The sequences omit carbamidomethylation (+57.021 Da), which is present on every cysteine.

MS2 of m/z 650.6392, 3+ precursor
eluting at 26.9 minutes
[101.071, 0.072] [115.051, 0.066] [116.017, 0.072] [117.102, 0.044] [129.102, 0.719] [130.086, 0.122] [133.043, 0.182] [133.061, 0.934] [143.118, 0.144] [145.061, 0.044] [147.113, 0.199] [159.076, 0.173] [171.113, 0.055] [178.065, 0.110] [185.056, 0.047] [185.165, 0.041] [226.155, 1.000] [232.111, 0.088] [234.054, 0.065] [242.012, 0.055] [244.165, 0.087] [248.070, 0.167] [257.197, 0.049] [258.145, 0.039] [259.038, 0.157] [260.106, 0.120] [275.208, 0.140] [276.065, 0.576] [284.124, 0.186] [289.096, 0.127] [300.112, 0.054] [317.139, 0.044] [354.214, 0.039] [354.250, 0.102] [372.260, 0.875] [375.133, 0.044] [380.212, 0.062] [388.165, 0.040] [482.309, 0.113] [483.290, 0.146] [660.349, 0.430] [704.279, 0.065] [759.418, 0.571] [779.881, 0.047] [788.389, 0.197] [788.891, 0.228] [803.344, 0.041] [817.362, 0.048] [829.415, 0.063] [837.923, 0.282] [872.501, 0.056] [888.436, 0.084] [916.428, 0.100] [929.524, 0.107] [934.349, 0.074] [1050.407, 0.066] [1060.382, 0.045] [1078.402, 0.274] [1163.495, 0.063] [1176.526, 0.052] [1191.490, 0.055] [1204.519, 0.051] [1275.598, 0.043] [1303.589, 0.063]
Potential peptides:
1) DCVCREGGSGIVCQPKK (confidence 0.99)
Mods: only the fixed ones
Formula: C77H132N26O27S3
Matched intensity: 75%
Bonds covered: 10 of 16
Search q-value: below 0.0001
Order not fixed by the main ion series: D1-C2, C4-G8, C13-Q14
Annotated peaks: 101.071 -> imm. Q, 115.051 -> GG internal, 129.102 -> y1-H2O, 130.086 -> y1-NH3, 133.043 -> imm. C(cam), 143.118 -> GI-CO internal, 145.061 -> GS internal, 147.113 -> y1, 171.113 -> GI internal, 226.155 -> PK internal, 232.111 -> CV-CO internal, 248.070 -> a2, 257.197 -> y2-H2O, 258.145 -> SGI internal, 260.106 -> CV internal, 275.208 -> y2, 276.065 -> b2, 289.096 -> CQ internal, 317.139 -> CR internal, 354.214 -> QPK internal, 354.250 -> y3-H2O, 372.260 -> y3, 375.133 -> b3, 380.212 -> y6^2, 388.165 -> VCQ internal, 482.309 -> y4-H2O, 483.290 -> y4-NH3, 660.349 -> y5, 759.418 -> y6, 779.881 -> y14-NH3^2, 788.389 -> y14^2, 788.891 -> y14^2 13C, 829.415 -> y15-NH3^2, 837.923 -> y15^2, 872.501 -> y7, 929.524 -> y8, 934.349 -> b8, 1050.407 -> a10, 1078.402 -> b10, 1163.495 -> a11, 1191.490 -> b11

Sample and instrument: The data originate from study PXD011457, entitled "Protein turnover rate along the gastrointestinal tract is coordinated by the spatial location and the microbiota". The sample material stems from Mus musculus. Experimental condition: fraction: SAX fraction pH 11. Digestion: trypsin. Note that fragmentation was by HCD.